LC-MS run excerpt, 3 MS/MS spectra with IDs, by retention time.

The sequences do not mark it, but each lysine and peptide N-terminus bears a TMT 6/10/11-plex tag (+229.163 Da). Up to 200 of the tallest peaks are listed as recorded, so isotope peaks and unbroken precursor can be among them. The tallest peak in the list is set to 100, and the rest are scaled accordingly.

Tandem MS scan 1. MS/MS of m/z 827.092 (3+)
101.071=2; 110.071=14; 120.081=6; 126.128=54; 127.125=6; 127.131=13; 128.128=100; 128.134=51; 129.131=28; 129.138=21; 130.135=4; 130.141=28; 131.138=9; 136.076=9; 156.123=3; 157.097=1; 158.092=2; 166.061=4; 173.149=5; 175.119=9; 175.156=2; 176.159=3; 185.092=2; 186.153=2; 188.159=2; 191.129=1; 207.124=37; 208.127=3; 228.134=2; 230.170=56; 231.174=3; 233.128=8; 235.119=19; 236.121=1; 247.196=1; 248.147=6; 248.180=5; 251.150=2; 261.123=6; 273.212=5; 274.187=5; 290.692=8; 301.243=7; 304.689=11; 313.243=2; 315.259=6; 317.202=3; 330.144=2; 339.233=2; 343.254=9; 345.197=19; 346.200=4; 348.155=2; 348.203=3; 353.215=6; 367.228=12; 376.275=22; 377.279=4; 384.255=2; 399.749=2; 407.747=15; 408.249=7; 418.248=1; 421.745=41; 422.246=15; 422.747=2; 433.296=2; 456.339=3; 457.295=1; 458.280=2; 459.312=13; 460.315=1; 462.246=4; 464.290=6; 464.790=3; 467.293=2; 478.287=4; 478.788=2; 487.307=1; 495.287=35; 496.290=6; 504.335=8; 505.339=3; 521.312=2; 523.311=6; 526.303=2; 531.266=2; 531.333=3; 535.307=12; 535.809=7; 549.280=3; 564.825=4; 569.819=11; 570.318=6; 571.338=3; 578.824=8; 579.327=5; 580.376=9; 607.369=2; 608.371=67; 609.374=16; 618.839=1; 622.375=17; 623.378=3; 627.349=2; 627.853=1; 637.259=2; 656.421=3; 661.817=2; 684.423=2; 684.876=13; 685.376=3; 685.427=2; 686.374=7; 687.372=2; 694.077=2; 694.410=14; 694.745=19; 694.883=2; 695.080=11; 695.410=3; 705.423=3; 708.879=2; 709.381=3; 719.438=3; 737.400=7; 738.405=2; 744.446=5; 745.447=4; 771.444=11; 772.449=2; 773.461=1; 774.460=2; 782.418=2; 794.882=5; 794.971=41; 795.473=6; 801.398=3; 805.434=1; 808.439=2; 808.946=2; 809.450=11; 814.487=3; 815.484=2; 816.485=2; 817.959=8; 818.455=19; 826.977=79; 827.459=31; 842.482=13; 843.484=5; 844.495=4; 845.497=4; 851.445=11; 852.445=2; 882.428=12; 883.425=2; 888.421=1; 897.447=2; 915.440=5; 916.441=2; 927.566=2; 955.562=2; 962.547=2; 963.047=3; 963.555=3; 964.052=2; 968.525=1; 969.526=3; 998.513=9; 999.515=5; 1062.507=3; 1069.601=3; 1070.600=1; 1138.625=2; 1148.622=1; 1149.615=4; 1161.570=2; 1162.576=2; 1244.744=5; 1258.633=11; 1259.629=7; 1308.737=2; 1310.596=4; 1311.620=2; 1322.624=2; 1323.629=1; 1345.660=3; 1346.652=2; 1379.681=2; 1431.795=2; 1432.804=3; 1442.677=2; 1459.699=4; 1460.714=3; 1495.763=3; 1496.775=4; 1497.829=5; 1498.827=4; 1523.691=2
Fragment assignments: 376.275 -> y1 +K; 523.311 -> y2 +M(ox); 686.374 -> y3 +Y; 801.398 -> y4 +D; 915.440 -> y5 +N; 1062.507 -> y6 +F; 1322.624 -> y8 +PY; 661.817 -> y8²⁺; 1523.691 -> y10 +NS; 367.228 -> b1 +H; 495.287 -> b2 +Q; 248.147 -> b2²⁺; 608.371 -> b3 +I; 304.689 -> b3²⁺; 705.423 -> b4 +P; 353.215 -> b4²⁺; 842.482 -> b5 +H; 421.745 -> b5²⁺; 955.562 -> b6 +I; 478.287 -> b6²⁺; 1069.601 -> b7 +N; 535.307 -> b7²⁺; 578.824 -> b8²⁺ +S; 627.349 -> b9²⁺ +P; 708.879 -> b10²⁺ +Y; 782.418 -> b11²⁺ +F; 459.312 -> y2-CH4SO; 622.375 -> y3-CH4SO; 737.400 -> y4-CH4SO; 851.445 -> y5-CH4SO; 998.513 -> y6-CH4SO; 1161.570 -> y7-CH4SO; 1258.633 -> y8-CH4SO; 1345.660 -> y9-CH4SO; 1459.699 -> y10-CH4SO; 526.303 -> b7-H2O²⁺; 1138.625 -> b8-H2O; 569.819 -> b8-H2O²⁺; 618.839 -> b9-NH3²⁺; 339.233 -> a1; 467.293 -> a2; 580.376 -> a3; 814.487 -> a5; 927.566 -> a6; 330.144 -> int SPY-H2O; 348.155 -> int SPY; 348.203 -> int IPH; 462.246 -> int PHIN; 549.280 -> int PHINS; 637.259 -> int PYFND; 101.071 -> imm Q; 110.071 -> imm H; 120.081 -> imm F; 136.076 -> imm Y; 230.170 -> intact tag; 126.128 -> reporter ion; 127.125 -> reporter ion; 127.131 -> reporter ion; 128.128 -> reporter ion; 128.134 -> reporter ion; 129.131 -> reporter ion; 129.138 -> reporter ion; 130.135 -> reporter ion; 130.141 -> reporter ion; 131.138 -> reporter ion; 231.174 -> intact tag 13C; 377.279 -> y1 13C; 422.246 -> b5²⁺ 13C; 422.747 -> b5²⁺ 13C2; 460.315 -> y2-CH4SO 13C; 478.788 -> b6²⁺ 13C; 496.290 -> b2 13C; 535.809 -> b7²⁺ 13C; 570.318 -> b8-H2O²⁺ 13C; 579.327 -> b8²⁺ 13C; 609.374 -> b3 13C; 623.378 -> y3-CH4SO 13C; 627.853 -> b9²⁺ 13C; 687.372 -> y3 13C; 709.381 -> b10²⁺ 13C; 738.405 -> y4-CH4SO 13C; 815.484 -> a5 13C; 843.484 -> b5 13C; 852.445 -> y5-CH4SO 13C; 916.441 -> y5 13C; 999.515 -> y6-CH4SO 13C; 1070.600 -> b7 13C; 1162.576 -> y7-CH4SO 13C; 1259.629 -> y8-CH4SO 13C; 1323.629 -> y8 13C; 1346.652 -> y9-CH4SO 13C; 1460.714 -> y10-CH4SO 13C
Call: HQIPHINSPYFNDYM(ox)K selected as M+1
How sure: 99%
Other candidates: none
Formula: C108[13C]8H170N26[15N]2O30S | Share of listed intensity explained: 58% | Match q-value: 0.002 | Species: Plasmodium falciparum

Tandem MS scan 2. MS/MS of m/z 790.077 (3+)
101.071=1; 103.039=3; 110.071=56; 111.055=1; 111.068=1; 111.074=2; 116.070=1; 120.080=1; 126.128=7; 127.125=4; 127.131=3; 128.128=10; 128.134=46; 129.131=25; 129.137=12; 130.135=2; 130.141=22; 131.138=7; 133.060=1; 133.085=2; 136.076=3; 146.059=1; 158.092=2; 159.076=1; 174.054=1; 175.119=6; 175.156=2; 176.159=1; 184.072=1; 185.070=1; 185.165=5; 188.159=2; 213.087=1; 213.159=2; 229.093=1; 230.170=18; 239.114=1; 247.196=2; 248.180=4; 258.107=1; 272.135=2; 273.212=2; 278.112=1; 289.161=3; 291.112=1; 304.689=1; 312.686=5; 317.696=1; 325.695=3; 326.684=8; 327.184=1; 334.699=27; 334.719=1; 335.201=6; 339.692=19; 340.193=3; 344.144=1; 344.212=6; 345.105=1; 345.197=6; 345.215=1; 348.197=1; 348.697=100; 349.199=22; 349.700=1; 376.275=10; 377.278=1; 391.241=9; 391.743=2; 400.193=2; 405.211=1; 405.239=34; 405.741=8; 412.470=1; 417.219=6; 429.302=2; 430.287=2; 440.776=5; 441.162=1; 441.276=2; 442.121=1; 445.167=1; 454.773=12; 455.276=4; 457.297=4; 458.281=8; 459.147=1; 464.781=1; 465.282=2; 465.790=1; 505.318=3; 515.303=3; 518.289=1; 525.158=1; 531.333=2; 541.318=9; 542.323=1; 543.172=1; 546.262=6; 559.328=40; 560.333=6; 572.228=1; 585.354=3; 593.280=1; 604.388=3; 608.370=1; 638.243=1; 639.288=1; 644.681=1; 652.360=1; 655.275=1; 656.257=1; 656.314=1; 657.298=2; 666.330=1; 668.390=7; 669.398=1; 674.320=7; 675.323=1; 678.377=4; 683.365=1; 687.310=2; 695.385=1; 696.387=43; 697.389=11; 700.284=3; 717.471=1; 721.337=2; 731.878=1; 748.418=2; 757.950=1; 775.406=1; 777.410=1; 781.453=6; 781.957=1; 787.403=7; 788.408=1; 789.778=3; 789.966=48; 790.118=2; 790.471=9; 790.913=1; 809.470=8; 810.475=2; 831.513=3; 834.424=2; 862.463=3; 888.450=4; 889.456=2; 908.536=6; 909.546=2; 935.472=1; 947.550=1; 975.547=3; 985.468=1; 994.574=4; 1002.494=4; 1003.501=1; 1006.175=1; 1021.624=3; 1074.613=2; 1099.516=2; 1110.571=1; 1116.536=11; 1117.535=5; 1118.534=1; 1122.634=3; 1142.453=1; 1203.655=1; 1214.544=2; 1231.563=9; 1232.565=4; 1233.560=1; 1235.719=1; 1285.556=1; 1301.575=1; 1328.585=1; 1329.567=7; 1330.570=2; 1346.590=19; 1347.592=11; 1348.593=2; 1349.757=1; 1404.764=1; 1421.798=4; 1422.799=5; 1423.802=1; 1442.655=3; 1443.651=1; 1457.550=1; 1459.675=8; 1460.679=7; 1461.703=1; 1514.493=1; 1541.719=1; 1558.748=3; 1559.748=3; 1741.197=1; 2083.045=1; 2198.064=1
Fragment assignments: 175.119 -> y1 +R; 289.161 -> y2 +N; 417.219 -> y3 +Q; 546.262 -> y4 +E; 674.320 -> y5 +Q; 787.403 -> y6 +L; 888.450 -> y7 +T; 1002.494 -> y8 +N; 1116.536 -> y9 +N; 1231.563 -> y10 +D; 1346.590 -> y11 +N(deam); 1459.675 -> y12 +I; 1558.748 -> y13 +V; 345.197 -> b1 +D; 458.281 -> b2 +I; 559.328 -> b3 +T; 696.387 -> b4 +H; 348.697 -> b4²⁺; 809.470 -> b5 +I; 405.239 -> b5²⁺; 908.536 -> b6 +V; 454.773 -> b6²⁺; 1021.624 -> b7 +I; 683.365 -> b10²⁺ +N(deam)DN; 158.092 -> y1-NH3; 272.135 -> y2-NH3; 400.193 -> y3-NH3; 656.314 -> y5-H2O; 657.298 -> y5-NH3; 985.468 -> y8-NH3; 1099.516 -> y9-NH3; 1214.544 -> y10-NH3; 1328.585 -> y11-H2O; 1329.567 -> y11-NH3; 1442.655 -> y12-NH3; 721.337 -> y12-H2O²⁺; 1541.719 -> y13-NH3; 541.318 -> b3-H2O; 678.377 -> b4-H2O; 339.692 -> b4-H2O²⁺; 731.878 -> b11-NH3²⁺; 430.287 -> a2; 531.333 -> a3; 668.390 -> a4; 185.165 -> int IV-CO; 213.159 -> int IV; 229.093 -> int NN; 239.114 -> int TH; 258.107 -> int QE; 344.144 -> int IN(deam)D; 345.105 -> int N(deam)DN; 445.167 -> int DNNT; 459.147 -> int N(deam)DNN; 465.282 -> int ITHI; 101.071 -> imm Q; 110.071 -> imm H; 230.170 -> intact tag; 126.128 -> reporter ion; 127.125 -> reporter ion; 127.131 -> reporter ion; 128.128 -> reporter ion; 128.134 -> reporter ion; 129.131 -> reporter ion; 129.137 -> reporter ion; 130.135 -> reporter ion; 130.141 -> reporter ion; 131.138 -> reporter ion; 111.074 -> imm H 13C; 340.193 -> b4-H2O²⁺ 13C; 349.199 -> b4²⁺ 13C; 349.700 -> b4²⁺ 13C2; 405.741 -> b5²⁺ 13C; 455.276 -> b6²⁺ 13C; 542.323 -> b3-H2O 13C; 560.333 -> b3 13C; 669.398 -> a4 13C; 675.323 -> y5 13C; 697.389 -> b4 13C; 788.408 -> y6 13C; 810.475 -> b5 13C; 889.456 -> y7 13C; 909.546 -> b6 13C; 1003.501 -> y8 13C; 1117.535 -> y9 13C; 1118.534 -> y9 13C2; 1232.565 -> y10 13C; 1233.560 -> y10 13C2; 1330.570 -> y11-NH3 13C; 1347.592 -> y11 13C; 1348.593 -> y11 13C2; 1443.651 -> y12-NH3 13C; 1460.679 -> y12 13C; 1559.748 -> y13 13C
Call: DITHIVIN(deam)DNNTLQEQNR selected as M+1
How sure: 90%
Other candidates: none
Formula: C96[13C]4H164N29[15N]O36 | Share of listed intensity explained: 73% | Species: Plasmodium falciparum

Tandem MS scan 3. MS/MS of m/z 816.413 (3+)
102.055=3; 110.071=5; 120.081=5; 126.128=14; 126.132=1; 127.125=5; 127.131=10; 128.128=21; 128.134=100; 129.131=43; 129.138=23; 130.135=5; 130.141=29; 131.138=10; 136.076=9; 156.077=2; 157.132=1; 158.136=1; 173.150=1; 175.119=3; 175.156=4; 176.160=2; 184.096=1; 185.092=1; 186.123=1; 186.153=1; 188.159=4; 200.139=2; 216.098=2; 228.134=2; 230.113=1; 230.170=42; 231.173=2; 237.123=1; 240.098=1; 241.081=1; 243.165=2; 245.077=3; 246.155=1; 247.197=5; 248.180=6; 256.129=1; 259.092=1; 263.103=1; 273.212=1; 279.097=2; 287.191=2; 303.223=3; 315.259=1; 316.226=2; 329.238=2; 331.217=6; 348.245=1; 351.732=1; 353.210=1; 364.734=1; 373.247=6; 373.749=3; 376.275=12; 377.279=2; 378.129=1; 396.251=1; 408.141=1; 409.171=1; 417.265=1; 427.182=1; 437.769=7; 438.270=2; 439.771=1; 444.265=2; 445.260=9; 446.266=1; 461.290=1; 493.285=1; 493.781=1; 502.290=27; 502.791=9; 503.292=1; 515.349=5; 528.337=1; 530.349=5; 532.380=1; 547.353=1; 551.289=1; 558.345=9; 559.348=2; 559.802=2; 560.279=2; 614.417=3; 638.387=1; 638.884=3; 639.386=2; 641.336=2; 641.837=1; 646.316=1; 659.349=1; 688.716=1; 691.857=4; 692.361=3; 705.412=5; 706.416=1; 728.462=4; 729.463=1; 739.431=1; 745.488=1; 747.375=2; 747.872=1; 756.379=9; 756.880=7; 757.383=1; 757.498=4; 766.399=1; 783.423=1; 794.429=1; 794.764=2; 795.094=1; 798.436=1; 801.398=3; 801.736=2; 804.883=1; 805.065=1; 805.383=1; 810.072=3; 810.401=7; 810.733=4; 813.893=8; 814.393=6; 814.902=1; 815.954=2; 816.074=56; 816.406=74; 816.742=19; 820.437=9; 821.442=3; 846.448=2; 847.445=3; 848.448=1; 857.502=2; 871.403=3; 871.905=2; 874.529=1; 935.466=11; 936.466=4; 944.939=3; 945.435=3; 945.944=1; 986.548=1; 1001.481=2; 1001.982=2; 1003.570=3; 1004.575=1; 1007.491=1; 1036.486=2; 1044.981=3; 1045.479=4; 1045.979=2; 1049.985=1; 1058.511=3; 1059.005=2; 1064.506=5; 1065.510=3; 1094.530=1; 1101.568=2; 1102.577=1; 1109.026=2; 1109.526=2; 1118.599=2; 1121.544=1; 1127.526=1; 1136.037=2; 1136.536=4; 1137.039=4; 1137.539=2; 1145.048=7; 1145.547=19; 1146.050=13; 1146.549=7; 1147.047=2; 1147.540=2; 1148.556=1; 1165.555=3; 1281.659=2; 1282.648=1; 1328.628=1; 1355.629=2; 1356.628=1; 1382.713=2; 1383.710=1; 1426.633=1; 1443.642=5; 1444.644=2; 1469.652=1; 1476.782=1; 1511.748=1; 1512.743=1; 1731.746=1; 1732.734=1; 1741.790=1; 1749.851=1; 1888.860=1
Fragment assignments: 376.275 -> y1 +K; 532.380 -> y2 +R; 316.226 -> y3²⁺ +V; 745.488 -> y4 +N; 373.247 -> y4²⁺; 874.529 -> y5 +E; 437.769 -> y5²⁺; 1003.570 -> y6 +E; 502.290 -> y6²⁺; 1118.599 -> y7 +D; 559.802 -> y7²⁺; 1281.659 -> y8 +Y; 641.336 -> y8²⁺; 1382.713 -> y9 +T; 691.857 -> y9²⁺; 1511.748 -> y10 +E; 756.379 -> y10²⁺; 813.893 -> y11²⁺ +D; 1741.790 -> y12 +D; 871.403 -> y12²⁺; 1888.860 -> y13 +F; 944.939 -> y13²⁺; 1001.481 -> y14²⁺ +L; 1058.511 -> y15²⁺ +N; 331.217 -> b1 +T; 445.260 -> b2 +N; 558.345 -> b3 +L; 705.412 -> b4 +F; 820.437 -> b5 +D; 935.466 -> b6 +D; 1064.506 -> b7 +E; 1165.555 -> b8 +T; 1328.628 -> b9 +Y; 1443.642 -> b10 +D; 515.349 -> y2-NH3; 614.417 -> y3-NH3; 728.462 -> y4-NH3; 364.734 -> y4-NH3²⁺; 857.502 -> y5-NH3; 986.548 -> y6-NH3; 493.285 -> y6-H2O²⁺; 493.781 -> y6-NH3²⁺; 1101.568 -> y7-NH3; 551.289 -> y7-NH3²⁺; 747.375 -> y10-H2O²⁺; 804.883 -> y11-H2O²⁺; 805.383 -> y11-NH3²⁺; 1049.985 -> y15-NH3²⁺; 303.223 -> a1; 417.265 -> a2; 530.349 -> a3; 810.072 -> parent-H2O³⁺; 810.401 -> parent-NH3³⁺; 816.074 -> parent³⁺; 200.139 -> int NL-CO; 228.134 -> int NL; 241.081 -> int EE-H2O; 245.077 -> int DE; 259.092 -> int EE; 263.103 -> int FD; 279.097 -> int YD; 378.129 -> int FDD; 408.141 -> int YDE; 102.055 -> imm E; 120.081 -> imm F; 136.076 -> imm Y; 230.170 -> intact tag; 126.128 -> reporter ion; 126.132 -> reporter ion; 127.125 -> reporter ion; 127.131 -> reporter ion; 128.128 -> reporter ion; 128.134 -> reporter ion; 129.131 -> reporter ion; 129.138 -> reporter ion; 130.135 -> reporter ion; 130.141 -> reporter ion; 131.138 -> reporter ion; 231.173 -> intact tag 13C; 373.749 -> y4²⁺ 13C; 377.279 -> y1 13C; 438.270 -> y5²⁺ 13C; 446.266 -> b2 13C; 502.791 -> y6²⁺ 13C; 503.292 -> y6²⁺ 13C2; 559.348 -> b3 13C; 641.837 -> y8²⁺ 13C; 692.361 -> y9²⁺ 13C; 706.416 -> b4 13C; 729.463 -> y4-NH3 13C; 747.872 -> y10-H2O²⁺ 13C; 756.880 -> y10²⁺ 13C; 757.383 -> y10²⁺ 13C2; 810.733 -> parent-NH3³⁺ 13C; 814.393 -> y11²⁺ 13C; 816.406 -> parent³⁺ 13C; 816.742 -> parent³⁺ 13C2; 821.442 -> b5 13C; 871.905 -> y12²⁺ 13C; 936.466 -> b6 13C; 945.435 -> y13²⁺ 13C; 945.944 -> y13²⁺ 13C2; 1001.982 -> y14²⁺ 13C; 1004.575 -> y6 13C; 1059.005 -> y15²⁺ 13C; 1065.510 -> b7 13C; 1102.577 -> y7-NH3 13C; 1383.710 -> y9 13C; 1444.644 -> b10 13C; 1512.743 -> y10 13C
Call: TNLFDDETYDEENVRK selected as M+1
How sure: 99%
Other candidates: none
Formula: C100[13C]8H166N24[15N]2O38 | Share of listed intensity explained: 81% | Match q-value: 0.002 | Species: Plasmodium falciparum

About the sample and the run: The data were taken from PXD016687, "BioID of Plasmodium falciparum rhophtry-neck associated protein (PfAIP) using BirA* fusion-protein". The sample is from Plasmodium falciparum. Schizont-stage infected erythrocytes purified, lysed; streptavidin pull-down of biotinylated proteins, on-bead trypsin digestion, TMT6plex labelling and pooling; nanoLC C18 (HSS T3), Q Exactive Plus, positive DDA. Recorded for this sample: material: schizont-infected erythrocytes; genotype: PfAIP-2xFKBP-GFP with mCherry-FRB-BirA* ligase; extract: streptavidin enrichment of biotinylated proteins; method: TMT labelling, nanoLC-MS/MS Q Exactive Plus, positive DDA; mixed samples: rapalog-treated and untreated. Proteins were proteolysed with trypsin.